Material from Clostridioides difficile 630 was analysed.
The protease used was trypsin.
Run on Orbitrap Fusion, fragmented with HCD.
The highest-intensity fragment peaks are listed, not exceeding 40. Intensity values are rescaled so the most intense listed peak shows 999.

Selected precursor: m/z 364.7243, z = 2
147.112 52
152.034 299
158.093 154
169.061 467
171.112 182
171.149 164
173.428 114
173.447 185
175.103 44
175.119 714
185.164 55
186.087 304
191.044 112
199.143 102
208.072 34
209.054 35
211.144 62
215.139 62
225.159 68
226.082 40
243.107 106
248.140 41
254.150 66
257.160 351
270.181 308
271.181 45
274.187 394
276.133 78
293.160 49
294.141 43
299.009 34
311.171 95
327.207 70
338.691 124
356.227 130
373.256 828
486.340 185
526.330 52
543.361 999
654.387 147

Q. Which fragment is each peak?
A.
175.12 y1
274.19 y2
373.26 y3
486.34 y4
543.36 y5
186.09 b2
243.11 b3
257.16 y2-NH3
356.23 y3-NH3
526.33 y5-NH3
654.39 y6-NH3
169.06 b2-NH3
226.08 b3-NH3
158.09 a2
171.11 GI internal
171.15 VV-CO internal
199.14 VV internal
270.18 GIV internal

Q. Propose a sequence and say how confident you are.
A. GQGIVVR
How sure: almost certain, 98%
Not ruled out: -

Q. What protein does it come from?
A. Cell shape-determining protein MreB (mreB2, Q18B05), residues 37 to 43.

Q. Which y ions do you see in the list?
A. y1, y2, y3, y4 and y5.

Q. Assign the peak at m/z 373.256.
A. Peak m/z 373.256 -> y3: the last 3 residues (VVR), charge 1+.

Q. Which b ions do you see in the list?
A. b2 and b3.